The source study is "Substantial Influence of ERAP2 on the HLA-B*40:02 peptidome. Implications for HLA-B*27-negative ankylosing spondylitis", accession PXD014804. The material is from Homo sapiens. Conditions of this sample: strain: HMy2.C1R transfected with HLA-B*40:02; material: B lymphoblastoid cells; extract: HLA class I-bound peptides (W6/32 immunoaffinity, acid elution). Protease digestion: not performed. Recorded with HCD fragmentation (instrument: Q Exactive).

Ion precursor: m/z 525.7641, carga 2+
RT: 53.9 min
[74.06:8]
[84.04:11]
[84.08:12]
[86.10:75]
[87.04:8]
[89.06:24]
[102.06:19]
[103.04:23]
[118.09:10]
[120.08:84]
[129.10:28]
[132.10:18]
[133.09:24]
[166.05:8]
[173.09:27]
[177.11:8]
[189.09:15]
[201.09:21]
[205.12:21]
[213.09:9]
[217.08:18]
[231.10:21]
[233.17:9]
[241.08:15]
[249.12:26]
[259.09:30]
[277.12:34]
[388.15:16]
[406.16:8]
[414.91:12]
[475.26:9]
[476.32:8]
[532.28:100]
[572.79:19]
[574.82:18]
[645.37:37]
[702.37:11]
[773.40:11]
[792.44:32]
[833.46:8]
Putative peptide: EEFLGNRSV
Assignment confidence: 99%
Alternative assignments: n/a
Mods: none | Molecular formula: C45H71N13O16 | Monoisotopic mass: 1049.5142 Da | Error: -0.5 ppm | Matched intensity: 61% | Bond coverage: 6 of 8 | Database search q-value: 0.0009 | Precursor neutral mass: 1049.514 Da | Residues the ladder does not order: N6-R7
Annotated peaks: 532.28 [y5], 120.08 [imm. F], 86.10 [imm. L/I], 645.37 [y6], 277.12 [internal EF], 792.44 [y7], 259.09 [b2], 249.12 [internal EF-CO], 231.10 [a2], 205.12 [y2], 102.06 [a1], 388.15 [b3-H2O], 241.08 [b2-H2O], 84.04 [imm. E-H2O], 118.09 [y1], 475.26 [y4], 406.16 [b3]